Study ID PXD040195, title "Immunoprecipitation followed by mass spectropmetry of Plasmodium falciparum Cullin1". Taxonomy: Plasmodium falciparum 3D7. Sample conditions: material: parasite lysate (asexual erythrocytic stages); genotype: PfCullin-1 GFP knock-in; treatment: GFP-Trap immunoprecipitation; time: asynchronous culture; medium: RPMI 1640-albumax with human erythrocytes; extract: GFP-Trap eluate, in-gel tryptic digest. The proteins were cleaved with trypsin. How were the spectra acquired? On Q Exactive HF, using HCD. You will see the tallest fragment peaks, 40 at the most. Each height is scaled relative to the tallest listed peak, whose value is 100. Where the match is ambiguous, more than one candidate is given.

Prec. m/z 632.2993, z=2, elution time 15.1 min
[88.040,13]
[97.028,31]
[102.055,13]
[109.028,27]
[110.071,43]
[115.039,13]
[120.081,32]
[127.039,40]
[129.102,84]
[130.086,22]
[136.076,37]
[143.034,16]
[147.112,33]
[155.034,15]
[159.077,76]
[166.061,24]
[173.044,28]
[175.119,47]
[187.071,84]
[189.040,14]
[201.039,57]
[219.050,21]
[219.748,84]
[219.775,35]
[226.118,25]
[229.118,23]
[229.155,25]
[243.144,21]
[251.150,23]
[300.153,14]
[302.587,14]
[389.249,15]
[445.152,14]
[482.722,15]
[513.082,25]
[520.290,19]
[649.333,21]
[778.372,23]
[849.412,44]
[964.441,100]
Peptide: DAIDAEEMNKK
ID confidence: secure
Other candidates: none
Mods: none
Molecular formula: C51H86N14O21S
Precursor mass error: +2.2 ppm
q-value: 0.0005
Source protein: Cell division cycle protein 48 homologue, putative (PF3D7_0619400, C6KT34)
Residues the ladder does not order: D1-A2, N9-K10
Ions assigned:
[88.040,13] a1
[97.028,31] n/a
[102.055,13] E immonium
[109.028,27] n/a
[110.071,43] n/a
[115.039,13] n/a
[120.081,32] n/a
[127.039,40] n/a
[129.102,84] y1-H2O
[130.086,22] y1-NH3
[136.076,37] n/a
[143.034,16] n/a
[147.112,33] y1
[155.034,15] n/a
[159.077,76] a2
[166.061,24] n/a
[173.044,28] n/a
[175.119,47] n/a
[187.071,84] b2
[189.040,14] n/a
[201.039,57] n/a
[219.050,21] n/a
[219.748,84] n/a
[219.775,35] n/a
[226.118,25] n/a
[229.118,23] n/a
[229.155,25] n/a
[243.144,21] n/a
[251.150,23] n/a
[300.153,14] b3
[302.587,14] n/a
[389.249,15] y3
[445.152,14] internal DAEE
[482.722,15] y8++
[513.082,25] n/a
[520.290,19] y4
[649.333,21] y5
[778.372,23] y6
[849.412,44] y7
[964.441,100] y8